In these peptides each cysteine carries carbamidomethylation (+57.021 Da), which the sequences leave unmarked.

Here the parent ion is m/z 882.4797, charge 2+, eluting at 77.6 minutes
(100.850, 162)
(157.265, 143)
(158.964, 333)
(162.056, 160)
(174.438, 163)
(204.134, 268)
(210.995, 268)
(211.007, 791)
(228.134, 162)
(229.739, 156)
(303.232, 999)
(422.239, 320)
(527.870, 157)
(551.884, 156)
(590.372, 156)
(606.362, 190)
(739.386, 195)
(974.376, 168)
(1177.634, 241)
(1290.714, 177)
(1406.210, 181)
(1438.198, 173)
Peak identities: 204.13 is y2+ +GK, 422.24 is y4+ +AF, 606.36 is y6+ +AI, 1177.63 is y11+, 1290.71 is y12+ +I, 228.13 is b3+ +VAG
Interpretation: VAGVM(ox)IACNILAIAFGK
Confidence: probable, 90%
Chemical formula: C79H134N20O21S2 | Theoretical neutral mass: 1762.9474 Da | Explained intensity: 24% | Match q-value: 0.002 | From protein: Photosystem I reaction center subunit PsaK 1 (psaK1, P72712) | Species: Synechocystis sp.

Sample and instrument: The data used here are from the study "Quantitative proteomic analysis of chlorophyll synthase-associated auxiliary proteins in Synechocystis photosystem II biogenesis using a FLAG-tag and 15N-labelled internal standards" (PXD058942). organism=Synechocystis sp. PCC 6803. Protease used: trypsin. Mass spectrometer used: Q Exactive HF.